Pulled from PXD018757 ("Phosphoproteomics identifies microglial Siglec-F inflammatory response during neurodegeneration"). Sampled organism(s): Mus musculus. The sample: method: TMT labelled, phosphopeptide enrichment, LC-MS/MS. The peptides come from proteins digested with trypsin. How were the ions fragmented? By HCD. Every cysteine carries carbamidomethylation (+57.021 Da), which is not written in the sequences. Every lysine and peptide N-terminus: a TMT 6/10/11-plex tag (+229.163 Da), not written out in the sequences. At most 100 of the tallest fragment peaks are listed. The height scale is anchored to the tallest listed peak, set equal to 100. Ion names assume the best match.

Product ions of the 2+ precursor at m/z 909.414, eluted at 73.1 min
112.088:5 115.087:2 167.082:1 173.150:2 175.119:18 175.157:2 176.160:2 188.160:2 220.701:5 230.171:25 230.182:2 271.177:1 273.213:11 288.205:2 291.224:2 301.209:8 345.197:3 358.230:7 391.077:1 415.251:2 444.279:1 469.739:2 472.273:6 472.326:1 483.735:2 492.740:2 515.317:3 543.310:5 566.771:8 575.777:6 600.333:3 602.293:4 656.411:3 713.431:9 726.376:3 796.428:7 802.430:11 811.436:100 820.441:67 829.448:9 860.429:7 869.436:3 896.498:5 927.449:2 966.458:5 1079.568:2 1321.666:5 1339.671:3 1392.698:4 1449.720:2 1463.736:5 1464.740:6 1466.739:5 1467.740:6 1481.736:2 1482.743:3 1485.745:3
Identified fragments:
175.12 → y1 +R
288.21 → y2 +L
472.33 → y4 +AI
656.41 → y6 +PS
713.43 → y7 +G
301.21 → b1 +A
358.23 → b2 +G
415.25 → b3 +G
472.27 → b4 +G
543.31 → b5 +A
600.33 → b6 +G
271.18 → y2-NH3
896.50 → y10-H3PO4
726.38 → b8-H3PO4
273.21 → a1
444.28 → a4
515.32 → a5
860.43 → precursor-H3PO4++
112.09 → imm(R-NH3)
230.17 → cleaved tag
Rank 1: AGGGAGGS[Phospho]GGS[Phospho]GPSAILR
Conf.: 98%
Close rivals: -
Chemical formula: C65[13C]4H119N22[15N]O30P2 | Explained intensity: 30% | Bonds covered: 11 of 17 | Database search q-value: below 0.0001 | Species: Mus musculus